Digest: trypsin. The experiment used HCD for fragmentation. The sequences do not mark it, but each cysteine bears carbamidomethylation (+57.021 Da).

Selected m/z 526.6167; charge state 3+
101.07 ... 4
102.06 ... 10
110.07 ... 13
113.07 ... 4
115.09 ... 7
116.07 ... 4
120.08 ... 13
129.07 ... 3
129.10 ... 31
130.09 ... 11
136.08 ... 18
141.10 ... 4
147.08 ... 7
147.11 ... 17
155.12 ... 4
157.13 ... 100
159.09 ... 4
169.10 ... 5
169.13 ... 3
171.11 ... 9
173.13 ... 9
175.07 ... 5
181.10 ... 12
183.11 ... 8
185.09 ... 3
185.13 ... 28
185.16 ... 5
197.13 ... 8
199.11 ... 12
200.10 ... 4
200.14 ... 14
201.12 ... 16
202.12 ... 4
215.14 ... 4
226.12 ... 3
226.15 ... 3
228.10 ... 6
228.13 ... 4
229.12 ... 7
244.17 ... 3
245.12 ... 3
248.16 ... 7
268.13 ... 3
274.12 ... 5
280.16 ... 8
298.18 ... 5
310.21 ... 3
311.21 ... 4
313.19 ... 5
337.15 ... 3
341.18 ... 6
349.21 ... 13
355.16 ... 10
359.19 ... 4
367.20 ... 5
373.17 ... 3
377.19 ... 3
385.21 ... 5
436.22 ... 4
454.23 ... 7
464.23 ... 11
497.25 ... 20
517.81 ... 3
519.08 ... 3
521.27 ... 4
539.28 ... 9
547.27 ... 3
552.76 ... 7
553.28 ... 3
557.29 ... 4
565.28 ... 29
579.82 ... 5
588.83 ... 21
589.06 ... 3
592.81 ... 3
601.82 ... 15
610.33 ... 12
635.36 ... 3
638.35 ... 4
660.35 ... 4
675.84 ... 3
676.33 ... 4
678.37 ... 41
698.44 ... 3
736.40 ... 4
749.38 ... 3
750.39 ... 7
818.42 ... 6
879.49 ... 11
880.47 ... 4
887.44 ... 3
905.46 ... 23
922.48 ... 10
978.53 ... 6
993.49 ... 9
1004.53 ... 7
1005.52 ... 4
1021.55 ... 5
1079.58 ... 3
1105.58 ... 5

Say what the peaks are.
| m/z | ion |
|---|---|
| 147.11 | y_1 |
| 248.16 | y_2 |
| 349.21 | y_3 |
| 464.23 | y_4 |
| 565.28 | y_5 |
| 678.37 | y_6 |
| 922.48 | y_8 |
| 1021.55 | y_9 |
| 610.33 | y_11 2+ |
| 185.13 | b_2 |
| 359.19 | b_4 |
| 557.29 | b_6 |
| 129.10 | y_1-H2O |
| 130.09 | y_1-NH3 |
| 116.07 | y_2-NH3 2+ |
| 547.27 | y_5-H2O |
| 660.35 | y_6-H2O |
| 818.42 | y_7-NH3 |
| 905.46 | y_8-NH3 |
| 1004.53 | y_9-NH3 |
| 1105.58 | y_10-NH3 |
| 601.82 | y_11-NH3 2+ |
| 341.18 | b_4-H2O |
| 539.28 | b_6-H2O |
| 638.35 | b_7-H2O |
| 157.13 | a_2 |
| 244.17 | a_3 |
| 147.08 | internal-SS-CO |
| 171.11 | internal-PT-CO |
| 173.13 | internal-IS-CO |
| 175.07 | internal-SS |
| 181.10 | internal-PT-H2O |
| 183.11 | internal-IS-H2O |
| 185.09 | internal-SP |
| 197.13 | internal-LT-H2O |
| 199.11 | internal-PT |
| 201.12 | internal-IS |
| 215.14 | internal-LT |
| 245.12 | internal-SR(+0.98) |
| 280.16 | internal-PTV-H2O |
| 298.18 | internal-PTV |
| 385.21 | internal-ISSP |

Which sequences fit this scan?
AISSPTVSR(+0.98)LTDTTK
Probability: 0.90

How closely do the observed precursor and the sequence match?
Error -1.6 ppm vs. calculated m/z 526.6175.